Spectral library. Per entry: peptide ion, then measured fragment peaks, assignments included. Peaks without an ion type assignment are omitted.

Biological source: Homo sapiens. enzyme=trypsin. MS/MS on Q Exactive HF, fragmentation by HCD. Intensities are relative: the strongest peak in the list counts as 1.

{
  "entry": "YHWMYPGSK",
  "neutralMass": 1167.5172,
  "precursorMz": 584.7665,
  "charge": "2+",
  "mz_values": [104.05, 110.07, 129.10, 130.09, 136.08, 147.11, 273.13, 301.13, 388.22, 487.21, 503.23, 551.28, 682.31, 868.40],
  "intensity_values": [0.15, 1.00, 0.97, 0.41, 0.54, 0.72, 0.29, 0.93, 0.85, 0.16, 0.33, 0.21, 0.15, 0.42],
  "ion": ["imm. M", "imm. H", "y1-H2O", "y1-NH3", "imm. Y", "y1", "a2", "b2", "y4", "b3", "y8++", "y5", "y6", "y7"]
}
Conf.: very high

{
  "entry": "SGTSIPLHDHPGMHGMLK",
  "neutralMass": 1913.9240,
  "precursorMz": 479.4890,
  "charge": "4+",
  "mz_values": [104.05, 110.07, 117.07, 129.10, 130.09, 145.06, 147.11, 228.10, 246.11, 260.20, 366.18, 435.72, 448.26, 463.23, 490.58, 490.91, 585.31, 600.29, 630.29, 735.36, 870.43],
  "intensity_values": [0.11, 1.00, 0.24, 0.78, 0.43, 0.27, 0.68, 0.14, 0.10, 0.20, 0.15, 0.28, 0.15, 0.16, 0.24, 0.25, 0.11, 0.18, 0.22, 0.46, 0.24],
  "ion": ["imm. M", "imm. H", "a2", "y1-H2O", "y1-NH3", "b2", "y1", "b3-H2O", "b3", "y2", "LHD internal", "y8++", "y4", "PLHD internal", "y13+++", "y13+++ iso1", "y5", "b12++", "y11++", "y13++", "y8"]
}
Conf.: very high

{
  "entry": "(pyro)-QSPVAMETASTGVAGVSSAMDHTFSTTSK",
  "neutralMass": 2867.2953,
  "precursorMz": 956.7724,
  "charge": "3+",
  "mz_values": [110.07, 120.08, 129.10, 147.11, 234.14, 278.11, 296.12, 355.20, 367.20, 395.19, 466.23, 597.27, 778.35, 813.87, 814.37, 891.92, 908.44, 942.44, 985.96, 1021.48, 1071.99, 1127.52, 1128.02, 1136.52, 1154.51, 1202.03, 1312.58, 1399.62, 1555.71, 1626.74],
  "intensity_values": [0.11, 0.11, 0.11, 0.10, 0.10, 0.12, 0.28, 0.13, 0.49, 0.97, 1.00, 0.18, 0.14, 0.10, 0.16, 0.10, 0.14, 0.11, 0.19, 0.21, 0.13, 0.10, 0.15, 0.27, 0.12, 0.14, 0.15, 0.34, 0.16, 0.20],
  "ion": ["imm. H", "imm. F", "y1-H2O", "y1", "y2", "b3-H2O", "b3", "SPVA internal", "a4", "b4", "b5", "b6", "y15++", "y16++", "y16++ iso1", "y18++", "y8", "y19++", "y20++", "y21++", "y22++", "y23-H2O++", "y23-NH3++", "y23++", "y10", "y24++", "y12", "y13", "y15", "y16"]
}
Conf.: very high

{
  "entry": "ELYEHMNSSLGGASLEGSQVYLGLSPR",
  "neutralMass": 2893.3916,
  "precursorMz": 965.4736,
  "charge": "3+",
  "mz_values": [101.07, 136.08, 159.08, 173.13, 175.12, 198.09, 201.12, 215.14, 216.10, 243.13, 255.11, 272.17, 273.12, 359.20, 472.29, 529.31, 631.28, 642.39, 672.30, 686.31, 729.82, 730.32, 738.82, 803.35, 805.46, 851.38, 904.53, 917.38, 987.43, 1004.41, 1032.58, 1045.47, 1073.43, 1091.45, 1119.62, 1176.64, 1186.52, 1204.53, 1261.55, 1287.65, 1305.68, 1318.58, 1389.61, 1418.76, 1458.62, 1459.62, 1476.64, 1505.77, 1572.72, 1718.77],
  "intensity_values": [0.15, 0.22, 0.08, 0.14, 0.25, 0.08, 0.20, 0.12, 0.15, 0.14, 0.12, 0.50, 0.13, 0.83, 0.10, 0.82, 0.08, 0.35, 0.10, 0.08, 0.10, 0.13, 0.07, 0.08, 1.00, 0.07, 0.59, 0.14, 0.09, 0.08, 0.31, 0.09, 0.12, 0.14, 0.26, 0.98, 0.21, 0.18, 0.15, 0.14, 0.51, 0.11, 0.24, 0.09, 0.09, 0.10, 0.10, 0.09, 0.08, 0.10],
  "ion": ["imm. Q", "imm. Y", "AS internal", "SL-CO internal", "y1", "SQ-H2O internal", "SL internal", "a2", "SQ internal", "b2", "GSQ-H2O internal", "y2", "GSQ internal", "y3", "y4", "y5", "b11++", "y6", "b5", "b13-H2O++", "b14-H2O++", "b14-NH3++", "b14++", "b6", "y7", "b16-NH3++", "y8", "b7", "b19-NH3++", "b8", "y9", "b20++", "b9-H2O", "b9", "y10", "y11", "b10-H2O", "b10", "b11", "y12-H2O", "y12", "b12", "b13", "y13", "b14-H2O", "b14-NH3", "b14", "y14", "b15-NH3", "b16"]
}
Conf.: very high